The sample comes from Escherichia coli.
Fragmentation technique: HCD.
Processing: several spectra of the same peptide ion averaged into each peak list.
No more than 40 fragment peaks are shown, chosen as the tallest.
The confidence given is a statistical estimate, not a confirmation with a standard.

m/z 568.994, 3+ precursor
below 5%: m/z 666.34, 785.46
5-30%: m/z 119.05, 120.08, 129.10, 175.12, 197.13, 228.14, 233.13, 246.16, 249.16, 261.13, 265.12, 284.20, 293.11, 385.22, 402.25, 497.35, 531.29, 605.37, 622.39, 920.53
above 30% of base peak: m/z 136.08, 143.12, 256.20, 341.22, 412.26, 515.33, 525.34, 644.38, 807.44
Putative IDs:
#1 [Carbamidomethyl]-IIGALPYLYEINLR (99%)
Chemical formula: C81H129N19O21
Explained intensity: 88%
From protein: CDP-diacylglycerol--serine O-phosphatidyltransferase PssA (pssA, P23830)
Protein positions: 316-329
Species: Escherichia coli
Order not fixed by the main ion series: I1-I2, N12-L13
Peak assignments: 136.08 (imm. Y), 143.12 (a1), 175.12 (y1), 228.14 (internal IN), 233.13 (internal PY-28), 256.20 (a2), 261.13 (internal PY), 265.12 (internal YE-28), 284.20 (b2), 293.11 (internal YE), 341.22 (b3), 385.22 (y3-17), 402.25 (y3), 412.26 (b4), 497.35 (a5), 515.33 (y4), 525.34 (b5), 622.39 (b6), 644.38 (y5), 785.46 (b7), 807.44 (y6), 920.53 (y7)